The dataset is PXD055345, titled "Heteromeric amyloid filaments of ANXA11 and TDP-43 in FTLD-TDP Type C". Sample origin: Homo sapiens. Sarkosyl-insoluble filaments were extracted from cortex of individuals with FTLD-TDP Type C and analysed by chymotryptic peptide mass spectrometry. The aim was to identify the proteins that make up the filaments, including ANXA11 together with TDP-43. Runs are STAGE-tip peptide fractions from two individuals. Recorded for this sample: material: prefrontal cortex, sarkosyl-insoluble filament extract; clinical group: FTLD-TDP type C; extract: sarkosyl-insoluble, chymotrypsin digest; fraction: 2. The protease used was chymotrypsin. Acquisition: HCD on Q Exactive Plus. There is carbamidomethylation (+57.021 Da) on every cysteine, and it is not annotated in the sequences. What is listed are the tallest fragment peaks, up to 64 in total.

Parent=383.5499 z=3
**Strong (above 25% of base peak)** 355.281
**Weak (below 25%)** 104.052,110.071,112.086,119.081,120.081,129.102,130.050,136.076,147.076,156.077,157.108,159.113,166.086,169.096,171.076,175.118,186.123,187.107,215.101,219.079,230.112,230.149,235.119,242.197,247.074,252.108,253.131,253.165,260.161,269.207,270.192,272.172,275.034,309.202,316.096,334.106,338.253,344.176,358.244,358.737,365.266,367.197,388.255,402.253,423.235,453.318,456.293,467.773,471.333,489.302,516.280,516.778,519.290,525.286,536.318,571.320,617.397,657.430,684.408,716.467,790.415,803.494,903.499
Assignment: VDMSVKTKIQ
Match probability: 0.99
Other possibilities: nothing close
PTMs: none
Molecular formula: C49H89N13O16S
Intensity explained: 29%
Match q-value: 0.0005
From protein: ATP synthase peripheral stalk subunit OSCP, mitochondrial (ATP5PO, P48047)
Organism: Homo sapiens
Observed mass: 1147.628 Da
Cleavage: one end was not made by the enzyme
Peak identities: y1 at 147.076, y2 at 260.161, y3 at 388.255, y4 at 489.302, y5 at 617.397, y5^2 at 309.202, y6 at 716.467, y6^2 at 358.737, y7 at 803.494, y7^2 at 402.253, y8^2 at 467.773, y9^2 at 525.286, b2 at 215.101, y1-17 at 130.050, y9-18^2 at 516.280, y9-17^2 at 516.778, a2 at 187.107, int DMS-18 at 316.096, int DMS at 334.106, int KTK at 358.244, imm M at 104.052